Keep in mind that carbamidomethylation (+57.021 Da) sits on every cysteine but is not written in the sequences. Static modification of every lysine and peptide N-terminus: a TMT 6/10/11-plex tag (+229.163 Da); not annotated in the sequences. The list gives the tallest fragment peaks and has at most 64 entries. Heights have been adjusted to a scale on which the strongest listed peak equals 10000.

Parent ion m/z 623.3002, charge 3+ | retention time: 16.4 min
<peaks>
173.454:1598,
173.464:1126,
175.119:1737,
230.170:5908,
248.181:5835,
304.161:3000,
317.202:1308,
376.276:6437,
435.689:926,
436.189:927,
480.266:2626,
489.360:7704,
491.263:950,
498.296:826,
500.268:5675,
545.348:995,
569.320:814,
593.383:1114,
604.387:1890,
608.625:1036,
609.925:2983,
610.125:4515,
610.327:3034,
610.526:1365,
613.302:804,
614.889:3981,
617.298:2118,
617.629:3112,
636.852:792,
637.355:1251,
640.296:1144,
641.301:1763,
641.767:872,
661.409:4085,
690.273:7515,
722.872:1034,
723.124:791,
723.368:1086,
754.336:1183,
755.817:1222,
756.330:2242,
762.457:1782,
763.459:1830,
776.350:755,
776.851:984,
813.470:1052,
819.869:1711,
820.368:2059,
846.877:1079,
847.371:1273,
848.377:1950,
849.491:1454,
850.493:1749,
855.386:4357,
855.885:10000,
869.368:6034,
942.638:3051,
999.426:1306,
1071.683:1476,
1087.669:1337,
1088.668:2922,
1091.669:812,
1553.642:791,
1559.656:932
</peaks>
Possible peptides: no reliable match
Neutral mass: 1866.879 Da

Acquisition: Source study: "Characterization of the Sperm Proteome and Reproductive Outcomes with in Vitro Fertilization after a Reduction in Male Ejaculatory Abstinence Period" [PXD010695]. Biological source: Homo sapiens. Conditions of this sample: material: sperm from semen; clinical group: normal. The peptides result from digestion with trypsin. Which instrument and fragmentation? Orbitrap Fusion and HCD.